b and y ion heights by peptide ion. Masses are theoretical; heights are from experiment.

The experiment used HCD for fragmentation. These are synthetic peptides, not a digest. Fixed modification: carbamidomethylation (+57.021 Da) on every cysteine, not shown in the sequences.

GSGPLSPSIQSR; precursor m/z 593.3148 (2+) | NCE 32
145.061	1	b2
175.119	2	y1
202.082	1	b3
262.151	2	y2
299.135	2	b4
344.193	2	y6++
387.709	2	y7++
390.210	3	y3
412.219	2	b5
492.777	8	y9++
499.251	3	b6
503.294	2	y4
521.288	2	y10++
590.326	4	y5
687.378	100	y6
774.410	50	y7
887.495	11	y8
984.547	4	y9
1041.569	2	y10

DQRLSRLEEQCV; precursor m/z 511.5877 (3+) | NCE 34
118.086	31	y1
200.601	1	b3++
244.093	7	b2
278.117	19	y2
378.709	6	b6++
400.194	2	b3
435.251	3	b7++
499.773	25	b8++
513.278	1	b4
564.294	78	b9++
600.310	1	b5
628.323	100	b10++
708.338	18	b11++

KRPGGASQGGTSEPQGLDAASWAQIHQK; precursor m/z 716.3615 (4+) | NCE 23
147.113	7	y1
327.688	5	b7++
391.717	8	b8++
412.230	13	y3
420.228	12	b9++
448.738	5	b10++
455.748	6	y7++
499.262	22	b11++
499.264	22	y8++
534.783	8	y9++
536.941	8	b17+++
542.778	7	b12++
550.618	37	y15+++
575.283	9	b18+++
607.300	65	b13++
653.373	9	y5
675.333	7	y19+++
694.340	19	y20+++
712.868	15	y13++
719.855	11	b15++
724.410	10	y6
748.366	17	b16++
782.427	7	b8
825.423	100	y15++
862.422	7	b18++
863.425	10	b26+++
889.945	6	y16++
897.940	10	b19++
910.489	8	y7
933.459	30	b20++
933.461	30	y17++
976.975	11	b21++
997.517	18	b11
997.521	18	y8
1012.495	7	y19++
1041.006	21	y20++
1213.592	11	b13

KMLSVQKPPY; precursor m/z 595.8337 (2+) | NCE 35
182.081	1	y1
260.143	5	b2
279.134	46	y2
280.167	1	b5++
366.208	1	y6++
373.227	6	b3
376.187	100	y3
456.770	2	b8++
460.259	2	b4
466.266	1	y8++
504.282	7	y4
559.327	4	b5
632.340	1	y5
687.386	4	b6
731.409	1	y6
815.481	3	b7
818.441	2	y7
912.534	2	b8
931.525	2	y8
1062.565	1	y9

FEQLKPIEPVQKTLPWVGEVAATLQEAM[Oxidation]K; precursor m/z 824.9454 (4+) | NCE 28
147.113	25	y1
277.118	27	b2
294.148	28	y2
365.185	28	y3
368.189	4	y6++
405.177	69	b3
418.713	4	y7++
454.231	6	y8++
493.271	12	b8++
494.228	37	y4
518.261	49	b4
541.798	17	b9++
583.670	7	b15+++
591.332	12	b10++
622.286	58	y5
645.696	9	b16+++
646.356	33	b5
655.361	8	b11++
678.719	11	b17+++
697.726	13	b18+++
735.371	63	y6
740.740	13	b19+++
769.932	11	b13++
771.415	3	y21+++
773.763	12	b20+++
797.442	10	b21+++
826.475	50	b14++
836.418	92	y7
856.493	12	b7
875.001	9	b15++
892.498	6	b24+++
907.455	100	y8
968.041	79	b16++
978.492	93	y9
985.535	62	b8
1007.555	7	y27+++
1017.575	38	b17++
1046.085	33	b18++
1077.561	16	y10
1082.588	6	b9
1110.607	93	b19++
1160.141	13	b20++
1181.656	19	b10
1195.660	5	b21++
1206.604	7	y11
1263.625	17	y12
1309.715	12	b11
1446.799	5	y26++
1651.942	9	b14

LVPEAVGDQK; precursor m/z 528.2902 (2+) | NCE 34
147.113	8	y1
213.160	16	b2
275.171	34	y2
390.198	5	y3
422.214	100	y8++
447.220	30	y4
471.748	1	y9++
546.288	21	y5
617.325	67	y6
746.368	41	y7
843.421	70	y8

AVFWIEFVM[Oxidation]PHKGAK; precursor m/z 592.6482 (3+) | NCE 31
147.113	14	y1
171.113	59	b2
218.150	5	y2
275.171	15	y3
318.181	25	b3
319.193	5	y6++
392.710	4	y7++
403.266	13	y4
442.245	7	y8++
504.261	9	b4
515.779	22	y9++
540.325	5	y5
580.300	48	y10++
617.345	4	b5
636.842	100	y11++
729.882	41	y12++
746.387	2	b6
784.413	21	y7
803.416	51	y13++
883.482	17	y8
1030.550	16	y9
1159.593	22	y10
1272.677	9	y11

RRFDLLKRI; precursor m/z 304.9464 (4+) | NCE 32
132.102	1	y1
157.108	5	b2++
230.643	3	b3++
253.169	1	y6+++
265.195	1	y4++
288.156	100	b4++
288.203	7	y2
313.210	1	b2
344.698	3	b5++
401.240	1	b6++
416.298	15	y3
460.278	1	b3
465.288	1	b7++
529.382	4	y4
575.305	1	b4

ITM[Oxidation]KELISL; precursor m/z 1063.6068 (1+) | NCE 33
215.139	4	b2
362.174	14	b3
490.269	25	b4
619.312	85	b5
702.440	14	y6
732.396	100	b6
845.480	48	b7
849.475	6	y7
932.512	14	b8
950.523	3	y8

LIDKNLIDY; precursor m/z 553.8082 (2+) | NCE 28
182.081	67	y1
227.175	26	b2
297.108	100	y2
342.202	5	b3
349.216	2	b6++
410.192	3	y3
463.271	6	b8++
470.297	8	b4
584.340	43	b5
697.424	72	b6
765.414	5	y6
810.508	57	b7
880.441	88	y7
925.535	43	b8
993.525	15	y8

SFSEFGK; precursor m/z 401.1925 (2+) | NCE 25
147.113	3	y1
204.134	10	y2
235.108	17	b2
284.142	1	y5++
322.140	1	b3
351.203	18	y3
357.676	5	y6++
451.182	1	b4
480.245	5	y4
567.277	100	y5
714.346	6	y6